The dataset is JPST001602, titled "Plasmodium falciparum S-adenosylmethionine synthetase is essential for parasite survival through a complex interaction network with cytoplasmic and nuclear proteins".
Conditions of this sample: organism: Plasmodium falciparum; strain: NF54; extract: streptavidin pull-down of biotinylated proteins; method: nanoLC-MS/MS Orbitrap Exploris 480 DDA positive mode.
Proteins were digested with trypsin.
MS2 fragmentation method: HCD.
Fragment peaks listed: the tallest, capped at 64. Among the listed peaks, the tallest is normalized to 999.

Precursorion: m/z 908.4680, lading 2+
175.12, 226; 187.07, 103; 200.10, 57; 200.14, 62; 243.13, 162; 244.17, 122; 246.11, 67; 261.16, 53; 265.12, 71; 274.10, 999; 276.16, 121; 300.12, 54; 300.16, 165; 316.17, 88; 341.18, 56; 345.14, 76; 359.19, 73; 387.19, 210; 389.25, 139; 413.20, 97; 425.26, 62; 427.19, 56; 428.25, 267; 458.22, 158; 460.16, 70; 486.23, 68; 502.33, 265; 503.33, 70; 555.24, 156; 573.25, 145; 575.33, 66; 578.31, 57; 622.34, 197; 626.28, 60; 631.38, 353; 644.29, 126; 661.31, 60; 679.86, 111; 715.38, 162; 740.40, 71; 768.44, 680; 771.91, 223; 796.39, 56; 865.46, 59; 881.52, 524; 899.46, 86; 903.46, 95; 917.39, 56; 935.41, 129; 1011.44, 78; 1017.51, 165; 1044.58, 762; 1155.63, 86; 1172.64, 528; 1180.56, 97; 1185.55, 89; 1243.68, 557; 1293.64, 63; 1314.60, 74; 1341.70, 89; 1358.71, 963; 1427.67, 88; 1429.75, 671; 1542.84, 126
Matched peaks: 175.12 is y1 | 187.07 is internal GE | 200.10 is internal AQ | 243.13 is internal EL | 246.11 is a3 | 274.10 is b3 | 276.16 is y2 | 300.16 is internal GEL | 359.19 is a4 | 387.19 is b4 | 389.25 is y3 | 458.22 is b5 | 502.33 is y4 | 555.24 is b6-H2O | 573.25 is b6 | 578.31 is y9-NH3++ | 622.34 is y10++ | 626.28 is b7-H2O | 631.38 is y5 | 644.29 is b7 | 679.86 is y11++ | 715.38 is y12++ | 768.44 is y6 | 771.91 is y13++ | 881.52 is y7 | 899.46 is p-H2O++ | 917.39 is b9-H2O | 935.41 is b9 | 1044.58 is y8 | 1155.63 is y9-NH3 | 1172.64 is y9 | 1185.55 is b11 | 1243.68 is y10 | 1314.60 is b12 | 1341.70 is y11-NH3 | 1358.71 is y11 | 1427.67 is b13 | 1429.75 is y12 | 1542.84 is y13
Putative peptide: SGELADAQYLHELLTR
P(correct): 99%
Modifications: none; Mass error: +2.8 ppm; Matched intensity: 83%; Cleavages seen: 13 of 15; Observed mass: 1814.921 Da; Termini: one end was not made by the enzyme; Residues the ladder does not order: S1-E3